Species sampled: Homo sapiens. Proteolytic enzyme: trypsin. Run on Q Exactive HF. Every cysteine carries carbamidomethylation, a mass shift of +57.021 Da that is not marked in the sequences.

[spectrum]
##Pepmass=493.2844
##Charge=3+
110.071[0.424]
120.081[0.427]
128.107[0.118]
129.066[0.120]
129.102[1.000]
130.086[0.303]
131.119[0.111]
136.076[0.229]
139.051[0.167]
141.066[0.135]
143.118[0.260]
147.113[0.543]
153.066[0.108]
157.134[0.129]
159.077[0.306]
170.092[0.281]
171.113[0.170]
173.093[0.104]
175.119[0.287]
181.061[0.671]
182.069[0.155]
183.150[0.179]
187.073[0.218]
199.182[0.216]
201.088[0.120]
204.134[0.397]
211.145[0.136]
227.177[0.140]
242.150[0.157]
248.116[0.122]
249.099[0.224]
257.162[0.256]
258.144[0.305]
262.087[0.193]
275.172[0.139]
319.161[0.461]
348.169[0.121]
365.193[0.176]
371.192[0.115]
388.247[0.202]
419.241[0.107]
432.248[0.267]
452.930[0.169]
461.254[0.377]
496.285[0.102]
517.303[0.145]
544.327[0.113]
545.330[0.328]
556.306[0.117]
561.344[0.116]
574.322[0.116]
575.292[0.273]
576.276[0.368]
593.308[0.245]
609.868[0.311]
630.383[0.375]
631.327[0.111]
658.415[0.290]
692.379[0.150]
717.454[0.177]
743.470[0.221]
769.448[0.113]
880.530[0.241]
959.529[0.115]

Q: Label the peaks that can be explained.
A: {"y1": 147.113, "y2": 204.134, "y3": 319.161, "y4": 432.248, "y5": 545.330, "y6": 658.415, "b3": 365.193, "b5": 593.308, "b6": 692.379, "y1-H2O": 129.102, "y1-NH3": 130.086, "y7-NH3": 769.448, "b2-H2O": 248.116, "b2-NH3": 249.099, "b3-NH3": 348.169, "b4-NH3": 461.254, "b5-H2O": 575.292, "b5-NH3": 576.276, "imm(H)": 110.071}

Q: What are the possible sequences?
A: QHVIDVQILIDGK
Confidence: near certain, 99%

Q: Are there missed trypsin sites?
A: No, none.

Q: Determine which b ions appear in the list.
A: b3, b5 and b6.

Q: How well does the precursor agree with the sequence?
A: The m/z should be 493.2840 in theory, so the error is +0.9 ppm.